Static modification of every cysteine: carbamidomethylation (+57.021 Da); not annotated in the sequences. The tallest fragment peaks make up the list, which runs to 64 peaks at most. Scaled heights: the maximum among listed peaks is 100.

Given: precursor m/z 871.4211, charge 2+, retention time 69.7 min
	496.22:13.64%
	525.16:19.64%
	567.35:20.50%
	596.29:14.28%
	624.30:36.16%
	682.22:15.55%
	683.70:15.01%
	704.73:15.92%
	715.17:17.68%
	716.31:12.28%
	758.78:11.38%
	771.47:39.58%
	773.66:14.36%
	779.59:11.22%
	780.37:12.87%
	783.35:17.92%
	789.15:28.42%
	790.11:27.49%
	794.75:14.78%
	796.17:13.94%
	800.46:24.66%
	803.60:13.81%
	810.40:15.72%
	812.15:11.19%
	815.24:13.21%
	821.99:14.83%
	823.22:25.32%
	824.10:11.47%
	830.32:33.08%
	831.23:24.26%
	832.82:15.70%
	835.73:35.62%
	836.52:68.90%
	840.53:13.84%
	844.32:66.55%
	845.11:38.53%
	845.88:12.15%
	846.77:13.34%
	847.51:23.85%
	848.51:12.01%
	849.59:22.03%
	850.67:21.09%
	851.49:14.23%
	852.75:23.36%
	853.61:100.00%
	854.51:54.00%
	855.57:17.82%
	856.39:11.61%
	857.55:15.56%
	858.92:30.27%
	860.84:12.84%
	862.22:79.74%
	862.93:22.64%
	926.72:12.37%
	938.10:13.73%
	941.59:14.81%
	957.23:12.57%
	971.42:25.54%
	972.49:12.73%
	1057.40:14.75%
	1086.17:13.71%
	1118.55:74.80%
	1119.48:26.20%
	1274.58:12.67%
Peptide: [Gln->pyro-Glu]-QLATAGVFTSTDAGTYR
ID confidence: almost certain
Molecular formula: C76H116N20O27
Theoretical neutral mass: 1740.8319 Da
Precursor error: -2.4 ppm
Intensity explained: 28%
Assigned peaks: y4 496.22 | b6 525.16 | y5 567.35 | a7 596.29 | b7 624.30 | y6 682.22 | b8 771.47 | y7 783.35 | precursor-H2O²⁺ 862.22 | b10-H2O 941.59 | y9 971.42 | y9+i 972.49 | y10 1118.55 | y10+i 1119.48 | y12 1274.58

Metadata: Cleavage enzyme: trypsin. How were the ions fragmented? By CID. Fragments were measured at unit resolution, so match them within 0.5 m/z.